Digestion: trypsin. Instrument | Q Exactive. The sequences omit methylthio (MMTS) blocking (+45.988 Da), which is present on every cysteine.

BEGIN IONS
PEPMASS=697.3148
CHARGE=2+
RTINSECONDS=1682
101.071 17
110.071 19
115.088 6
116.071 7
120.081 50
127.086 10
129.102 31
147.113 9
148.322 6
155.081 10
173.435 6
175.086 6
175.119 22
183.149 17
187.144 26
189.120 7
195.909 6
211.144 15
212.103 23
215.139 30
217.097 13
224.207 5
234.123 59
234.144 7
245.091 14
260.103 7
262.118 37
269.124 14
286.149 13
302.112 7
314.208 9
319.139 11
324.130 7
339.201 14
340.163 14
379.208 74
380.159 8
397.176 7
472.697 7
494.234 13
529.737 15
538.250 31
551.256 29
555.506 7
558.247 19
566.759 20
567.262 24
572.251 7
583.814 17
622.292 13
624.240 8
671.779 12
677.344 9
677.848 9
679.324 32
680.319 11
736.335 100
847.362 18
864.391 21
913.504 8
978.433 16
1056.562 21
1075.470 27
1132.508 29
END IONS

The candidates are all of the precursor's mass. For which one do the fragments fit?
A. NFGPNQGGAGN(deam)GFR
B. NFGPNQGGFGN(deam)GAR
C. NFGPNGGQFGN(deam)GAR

A, namely NFGPNQGGAGN(deam)GFR. Matched b and y ions: 14 for A, 12 for B and 9 for C.

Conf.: confident, 99%
Fragment assignments: 175.12 y1, 379.21 y3, 494.23 y4, 551.26 y5, 622.29 y6, 340.16 y7^2+, 736.34 y8, 864.39 y9, 978.43 y10, 538.25 y11^2+, 1132.51 y12, 566.76 y12^2+, 262.12 b2, 319.14 b3, 847.36 y9-17, 529.74 y11-17^2+, 558.25 y12-17^2+, 245.09 b2-17, 302.11 b3-17, 234.12 a2, 127.09 internal GP-28, 155.08 internal GP, 212.10 internal PN, 269.12 internal GPN, 101.07 Imm-Q, 120.08 Imm-F, 567.26 y12^2+ 13C